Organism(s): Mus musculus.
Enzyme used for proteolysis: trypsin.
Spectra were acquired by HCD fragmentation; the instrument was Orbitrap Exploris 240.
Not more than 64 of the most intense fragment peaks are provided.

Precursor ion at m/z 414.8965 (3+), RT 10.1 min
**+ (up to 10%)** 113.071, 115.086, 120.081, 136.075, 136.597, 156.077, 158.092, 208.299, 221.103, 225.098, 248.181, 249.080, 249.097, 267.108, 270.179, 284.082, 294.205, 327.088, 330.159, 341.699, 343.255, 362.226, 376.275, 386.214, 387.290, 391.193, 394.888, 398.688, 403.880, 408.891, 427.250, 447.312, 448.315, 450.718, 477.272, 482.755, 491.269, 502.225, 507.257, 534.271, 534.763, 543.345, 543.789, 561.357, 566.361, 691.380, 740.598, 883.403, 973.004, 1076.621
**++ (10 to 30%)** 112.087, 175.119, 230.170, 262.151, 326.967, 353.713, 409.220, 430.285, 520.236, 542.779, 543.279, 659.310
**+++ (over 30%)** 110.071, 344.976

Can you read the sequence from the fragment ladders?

The neutral mass is 1241.668 Da for the 3+ precursor at m/z 414.8965.

Start at 19.018 (water plus a proton) and follow the y series from the C-terminus:
y1 175.119: +156.101 = R
y2 262.151: +87.032 = S
y3 391.193: +129.042 = E
y4 520.236: +129.043 = E
Remainder from the last y ion to MH+: 722.44 = a gap (residues unknown)

The b-ion series, read from the N-terminus, with a start of 1.007 (one proton):
b1 343.255: +342.248 = L/I with the terminal +229.16
b2 430.285: +87.030 = S

Between the cleavages of b 430.285 and y 520.236, by the precursor mass: 293.16 = a gap that may be H + R (this step gives no order)

Sequence with mass gaps: [TMT6plex]-LS[gap 293.16]EESR. Mass does not tell L from I, so L stands for either.

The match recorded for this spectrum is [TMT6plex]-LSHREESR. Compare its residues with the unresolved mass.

- HR: calculated 293.160, observed 293.16
Calculated mass 1241.668 Da; observed 1241.668 Da.

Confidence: high
Fragment ions: imm(H) (110.071); imm(R-NH3) (112.087); y1-NH3 (158.092); y1 (175.119); int SH (225.098); cleaved tag (230.170); y2 (262.151); y5-NH3^2 (330.159); b1 (343.255); b4-NH3^2 (353.713); b4^2 (362.226); y3 (391.193); y6-NH3^2 (398.688); precursor-H2O^3 (408.891); precursor-NH3^3 (409.220); b2 (430.285); y7^2 (450.718); b6-NH3^2 (482.755); b6^2 (491.269); y4-H2O (502.225); y4 (520.236); y5-NH3 (659.310); y7-NH3 (883.403)